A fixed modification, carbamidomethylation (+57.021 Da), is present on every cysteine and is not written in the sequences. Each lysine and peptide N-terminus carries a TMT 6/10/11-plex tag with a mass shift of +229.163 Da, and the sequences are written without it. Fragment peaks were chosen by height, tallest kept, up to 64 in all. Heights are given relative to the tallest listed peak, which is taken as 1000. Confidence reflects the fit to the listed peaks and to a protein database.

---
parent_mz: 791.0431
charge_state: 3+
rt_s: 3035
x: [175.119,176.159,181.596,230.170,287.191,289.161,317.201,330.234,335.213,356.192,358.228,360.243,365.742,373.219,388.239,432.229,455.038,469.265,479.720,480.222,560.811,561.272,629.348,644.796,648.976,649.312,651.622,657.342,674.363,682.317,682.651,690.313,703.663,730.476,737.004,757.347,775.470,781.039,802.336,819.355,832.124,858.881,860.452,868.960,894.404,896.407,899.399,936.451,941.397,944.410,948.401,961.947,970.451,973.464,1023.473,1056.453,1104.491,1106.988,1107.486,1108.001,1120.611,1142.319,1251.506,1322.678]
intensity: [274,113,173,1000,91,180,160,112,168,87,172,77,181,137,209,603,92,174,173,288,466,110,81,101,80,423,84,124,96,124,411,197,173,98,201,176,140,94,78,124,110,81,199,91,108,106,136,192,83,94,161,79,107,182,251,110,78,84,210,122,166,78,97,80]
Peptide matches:
- SN(deam)EEEETSDSSSEKPTR (confidence 0.99)
Elemental formula: C89[13C]8H157N23[15N]2O43
Backbone bonds with an ion: 11 of 16
Observed mass: 2370.107 Da
What each peak is: 175.119 = y1 | 373.219 = y3 | 730.476 = y4 | 365.742 = y4++ | 1120.611 = y8 | 560.811 = y8++ | 1322.678 = y10 | 970.451 = y15++ | 317.201 = b1 | 432.229 = b2 | 561.272 = b3 | 690.313 = b4 | 819.355 = b5 | 948.401 = b6 | 1251.506 = b9 | 356.192 = y3-NH3 | 802.336 = b5-NH3 | 230.170 = whole tag

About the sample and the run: Species of origin: Sus scrofa domesticus. Experimental condition: material: lung tissue; tmt mix: control and hydrogen sulfide inhalation lung samples; fraction: fraction 4. Peptides were produced with trypsin as the protease. Note that the data were acquired on Orbitrap Fusion Lumos with HCD fragmentation.